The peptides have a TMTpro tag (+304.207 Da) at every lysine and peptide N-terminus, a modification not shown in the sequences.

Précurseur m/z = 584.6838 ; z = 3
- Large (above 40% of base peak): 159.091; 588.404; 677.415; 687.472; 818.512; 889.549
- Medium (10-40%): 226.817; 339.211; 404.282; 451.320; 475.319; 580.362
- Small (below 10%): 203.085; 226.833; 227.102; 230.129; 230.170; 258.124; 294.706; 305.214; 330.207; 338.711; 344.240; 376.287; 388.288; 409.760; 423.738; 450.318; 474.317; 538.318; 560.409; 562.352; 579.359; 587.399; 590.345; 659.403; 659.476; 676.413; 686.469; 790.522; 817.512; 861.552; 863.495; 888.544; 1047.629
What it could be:
  VALVMAWPEK, secure, 99%
PTMs: only the fixed ones | Calculated mass: 1751.0301 Da | Precursor mass error: -0.3 ppm | Cleavages seen: 9 of 9 | Protein's organism: Bdellovibrio bacteriovorus | Measured neutral mass: 1751.030 Da | Residues the ladder does not order: none
Peaks accounted for:
| m/z | ion |
|---|---|
| 451.320 | y1 |
| 580.362 | y2 |
| 677.415 | y3 |
| 339.211 | y3^2+ |
| 863.495 | y4 |
| 404.282 | b1 |
| 475.319 | b2 |
| 588.404 | b3 |
| 687.472 | b4 |
| 818.512 | b5 |
| 889.549 | b6 |
| 562.352 | y2-H2O |
| 659.403 | y3-H2O |
| 330.207 | y3-H2O^2+ |
| 423.738 | y4-NH3^2+ |
| 376.287 | a1 |
| 560.409 | a3 |
| 659.476 | a4 |
| 790.522 | a5 |
| 861.552 | a6 |
| 203.085 | int MA |
| 227.102 | int PE |
| 230.129 | int AW-CO |
| 258.124 | int AW |
| 159.091 | immonium W |
| 305.214 | intact tag |

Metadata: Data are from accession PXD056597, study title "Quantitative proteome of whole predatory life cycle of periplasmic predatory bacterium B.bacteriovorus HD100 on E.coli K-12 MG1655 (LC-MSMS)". The sample was prepared from Bdellovibrio bacteriovorus HD100. Conditions of this sample: strain: HD100 and K-12 MG1655; material: cell pellet; genotype: wild type; medium: Ca/HEPES buffer. The proteins were cleaved with trypsin. Measured on Orbitrap Fusion Lumos.